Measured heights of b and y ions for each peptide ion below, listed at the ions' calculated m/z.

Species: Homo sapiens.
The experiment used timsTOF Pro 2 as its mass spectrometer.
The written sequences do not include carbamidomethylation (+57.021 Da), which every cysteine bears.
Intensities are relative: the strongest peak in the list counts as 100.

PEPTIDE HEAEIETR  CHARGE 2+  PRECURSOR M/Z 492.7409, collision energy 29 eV
267.1088	60	b2
276.1666	54	y2
405.2092	43	y3
467.1885	49	b4
518.2933	55	y4
580.2725	11	b5
647.3359	60	y5
709.3151	22	b6
718.3730	51	y6
810.3629	29	b7
847.4156	100	y7

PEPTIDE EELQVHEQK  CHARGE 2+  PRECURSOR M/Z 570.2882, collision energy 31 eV
259.0925	68	b2
275.1714	100	y2
404.2140	59	y3
500.2351	90	b4
541.2729	51	y4
640.3413	100	y5
865.4050	90	b7
881.4839	32	y7

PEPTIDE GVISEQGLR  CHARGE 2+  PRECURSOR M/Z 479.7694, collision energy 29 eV
270.1812	8	b3
288.2030	9	y2
345.2245	7	y3
473.2831	51	y4
602.3256	20	y5
614.3144	12	b6
671.3359	6	b7
689.3577	100	y6
784.4199	3	b8
802.4418	25	y7